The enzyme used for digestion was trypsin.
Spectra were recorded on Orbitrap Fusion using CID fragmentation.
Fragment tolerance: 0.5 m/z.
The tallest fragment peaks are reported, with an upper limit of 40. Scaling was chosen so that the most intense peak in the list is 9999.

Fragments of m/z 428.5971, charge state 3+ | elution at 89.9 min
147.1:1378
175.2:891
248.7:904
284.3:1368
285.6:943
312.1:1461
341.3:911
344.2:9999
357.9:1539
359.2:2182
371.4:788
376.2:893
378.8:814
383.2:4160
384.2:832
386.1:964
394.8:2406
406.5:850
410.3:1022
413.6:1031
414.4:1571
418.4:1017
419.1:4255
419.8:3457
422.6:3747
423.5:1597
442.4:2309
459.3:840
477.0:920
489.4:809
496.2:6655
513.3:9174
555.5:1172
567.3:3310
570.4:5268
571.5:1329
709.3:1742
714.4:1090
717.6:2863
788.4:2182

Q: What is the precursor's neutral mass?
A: 1282.769 Da, the result of (m/z minus 1.00728) times 3.

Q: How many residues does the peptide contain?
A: Length: 9 residues.

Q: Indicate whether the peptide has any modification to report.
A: Yes. Reportable: a TMT 6/10/11-plex tag on the N-terminus.

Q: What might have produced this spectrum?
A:
* (+229.16)-LVQFALAHR	99%

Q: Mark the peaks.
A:
| m/z | ion |
|---|---|
| 175.2 | y1 |
| 312.1 | y2 |
| 383.2 | y3 |
| 496.2 | y4 |
| 248.7 | y4++ |
| 567.3 | y5 |
| 284.3 | y5++ |
| 714.4 | y6 |
| 357.9 | y6++ |
| 570.4 | b3 |
| 359.2 | b4++ |
| 788.4 | b5 |
| 394.8 | b5++ |
| 555.5 | b8++ |
| 414.4 | a2 |
| 442.4 | b6-H2O++ or b2 |
| 422.6 | precursor-H2O+++ |
| 384.2 | y3 isotope |
| 571.5 | b3 isotope |

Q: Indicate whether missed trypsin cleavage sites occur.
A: No, none.

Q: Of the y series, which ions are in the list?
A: y1, y2, y3, y4, y5 and y6.

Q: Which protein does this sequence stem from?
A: DUF2428 domain-containing protein (PAPYR_1217, A0ABQ8UUE0), residues 1225 to 1233.

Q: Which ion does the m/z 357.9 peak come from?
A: Ion y6++ is the peak at m/z 357.9: the last 6 residues (FALAHR), charge 2+.